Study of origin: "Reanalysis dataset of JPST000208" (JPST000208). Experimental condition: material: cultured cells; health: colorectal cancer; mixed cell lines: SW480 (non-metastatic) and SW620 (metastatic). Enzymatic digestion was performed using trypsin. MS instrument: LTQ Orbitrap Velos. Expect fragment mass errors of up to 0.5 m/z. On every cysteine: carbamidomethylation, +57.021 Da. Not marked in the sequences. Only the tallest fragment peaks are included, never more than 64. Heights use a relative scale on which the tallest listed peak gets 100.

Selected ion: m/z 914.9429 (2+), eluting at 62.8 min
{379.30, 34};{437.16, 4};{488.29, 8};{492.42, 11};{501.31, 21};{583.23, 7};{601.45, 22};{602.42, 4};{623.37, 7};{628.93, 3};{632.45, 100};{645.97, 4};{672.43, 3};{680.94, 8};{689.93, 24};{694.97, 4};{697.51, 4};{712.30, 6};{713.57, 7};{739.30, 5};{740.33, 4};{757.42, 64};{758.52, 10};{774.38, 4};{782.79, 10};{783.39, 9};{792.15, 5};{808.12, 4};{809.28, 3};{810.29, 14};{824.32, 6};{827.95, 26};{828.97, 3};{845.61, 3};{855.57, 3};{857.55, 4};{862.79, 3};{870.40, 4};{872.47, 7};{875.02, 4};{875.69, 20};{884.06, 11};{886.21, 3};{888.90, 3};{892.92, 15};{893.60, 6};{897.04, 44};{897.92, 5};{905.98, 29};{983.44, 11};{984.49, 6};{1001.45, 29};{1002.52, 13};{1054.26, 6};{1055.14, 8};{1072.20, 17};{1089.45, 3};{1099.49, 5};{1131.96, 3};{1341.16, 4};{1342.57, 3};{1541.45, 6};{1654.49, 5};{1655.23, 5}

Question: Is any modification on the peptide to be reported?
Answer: No, nothing to report.

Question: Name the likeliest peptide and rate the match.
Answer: YTGEDFDEDLRTVLR 0.99

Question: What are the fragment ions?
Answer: {"488.29": "y4", "757.42": "y6", "872.47": "y7", "1001.45": "y8", "501.31": "y8(2+)", "632.45": "y10(2+)", "689.93": "y11(2+)", "782.79": "y13(2+)", "1072.20": "b9", "1541.45": "b13", "827.95": "b14(2+)", "983.44": "y8-H2O", "492.42": "y8-H2O(2+)", "1099.49": "y9-NH3", "680.94": "y11-H2O(2+)", "824.32": "y14-H2O(2+)", "810.29": "b7-H2O", "1054.26": "b9-H2O", "905.98": "precursor-H2O(2+)", "758.52": "y6 M+1", "1002.52": "y8 M+1"}